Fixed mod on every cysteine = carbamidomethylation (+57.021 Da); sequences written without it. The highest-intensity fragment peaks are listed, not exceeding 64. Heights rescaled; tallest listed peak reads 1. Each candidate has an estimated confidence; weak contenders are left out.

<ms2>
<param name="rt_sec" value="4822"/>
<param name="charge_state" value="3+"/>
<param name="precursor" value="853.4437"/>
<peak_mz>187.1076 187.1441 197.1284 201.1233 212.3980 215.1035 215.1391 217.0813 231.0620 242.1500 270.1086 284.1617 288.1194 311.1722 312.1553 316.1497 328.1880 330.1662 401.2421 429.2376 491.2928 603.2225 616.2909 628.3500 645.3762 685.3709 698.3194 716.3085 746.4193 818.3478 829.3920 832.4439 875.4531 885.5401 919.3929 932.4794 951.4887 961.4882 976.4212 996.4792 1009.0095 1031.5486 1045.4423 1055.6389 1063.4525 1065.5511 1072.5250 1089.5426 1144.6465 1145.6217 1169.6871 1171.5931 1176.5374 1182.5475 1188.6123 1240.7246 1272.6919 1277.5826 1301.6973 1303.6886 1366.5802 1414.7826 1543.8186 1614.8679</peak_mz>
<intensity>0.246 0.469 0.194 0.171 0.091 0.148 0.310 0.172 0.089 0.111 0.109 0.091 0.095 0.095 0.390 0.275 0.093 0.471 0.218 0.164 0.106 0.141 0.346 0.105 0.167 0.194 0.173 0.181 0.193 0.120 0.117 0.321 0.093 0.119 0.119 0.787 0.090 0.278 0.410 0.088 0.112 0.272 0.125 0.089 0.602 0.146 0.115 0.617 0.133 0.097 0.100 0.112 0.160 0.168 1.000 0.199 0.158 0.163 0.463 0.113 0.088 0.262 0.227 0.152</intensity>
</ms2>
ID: ITDVLDADTAELIVQEFGHTSKR (0.99)
Mods: none
Molecular formula: C111H180N30O39
Explained intensity: 55%
Bond coverage: 16 of 22
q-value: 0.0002
Observed mass: 2557.309 Da
Peak labels: 187.1076 internal DV-CO, 187.1441 a2, 197.1284 b2-H2O, 215.1035 internal DV, 215.1391 b2, 217.0813 internal TD, 270.1086 internal ADT-H2O, 288.1194 internal ADT, 312.1553 b3-H2O, 316.1497 internal TDV, 328.1880 internal DVL, 330.1662 b3, 401.2421 a4, 429.2376 b4, 491.2928 y4, 628.3500 y5, 685.3709 y6, 832.4439 y7, 951.4887 y17++, 961.4882 y8, 1009.0095 y18++, 1065.5511 y19++, 1072.5250 y9-NH3, 1089.5426 y9, 1171.5931 y10-NH3, 1188.6123 y10, 1301.6973 y11, 1414.7826 y12, 1543.8186 y13, 1614.8679 y14

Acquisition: Sample organism: Hyphomicrobium sp. MC8b. Enzyme: trypsin. Measurements were performed with Q Exactive HF as the instrument.